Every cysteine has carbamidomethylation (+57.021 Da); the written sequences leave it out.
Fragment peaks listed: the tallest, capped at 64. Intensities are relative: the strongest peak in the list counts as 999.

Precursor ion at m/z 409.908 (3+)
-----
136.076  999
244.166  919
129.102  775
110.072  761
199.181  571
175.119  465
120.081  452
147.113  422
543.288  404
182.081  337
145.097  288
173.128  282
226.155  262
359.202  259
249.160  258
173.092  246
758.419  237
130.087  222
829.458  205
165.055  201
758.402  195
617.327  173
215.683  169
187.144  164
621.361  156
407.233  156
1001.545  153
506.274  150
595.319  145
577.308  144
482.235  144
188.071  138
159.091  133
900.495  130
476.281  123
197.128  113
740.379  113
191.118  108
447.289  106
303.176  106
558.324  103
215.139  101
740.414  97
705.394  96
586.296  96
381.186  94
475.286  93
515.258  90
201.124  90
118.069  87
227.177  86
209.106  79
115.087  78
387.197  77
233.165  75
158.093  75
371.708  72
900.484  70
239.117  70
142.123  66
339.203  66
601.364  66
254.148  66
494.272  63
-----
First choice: ILTAAHTIYPK
ID confidence: 99%
Next best: n/a
PTMs: none; Chemical formula: C58H94N14O15; Matched intensity: 47%; Backbone bonds with an ion: 8 of 10; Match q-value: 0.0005; Observed mass: 1226.702 Da
Peak assignments:
| m/z | ion |
|---|---|
| 110.07 | imm H |
| 129.10 | y1-18 |
| 130.09 | y1-17 |
| 136.08 | imm Y |
| 147.11 | y1 |
| 199.18 | a2 |
| 226.16 | y2-18 |
| 227.18 | b2 |
| 244.17 | y2 |
| 381.19 | internal TAAH |
| 407.23 | y3 |
| 621.36 | y5 |
| 740.41 | y6-18 |
| 758.42 | y6 |
| 829.46 | y7 |
| 900.50 | y8 |
| 1001.55 | y9 |

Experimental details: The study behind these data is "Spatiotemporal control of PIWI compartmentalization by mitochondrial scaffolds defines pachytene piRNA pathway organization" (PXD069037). Biological source: Mus musculus. Experimental condition: material: testis; genotype: wild type; time: adult; extract: immunoprecipitate. The digesting enzyme was trypsin. Instrument: Q Exactive. Processing: isotope clusters collapsed and converted to charge 1; other peaks left as measured.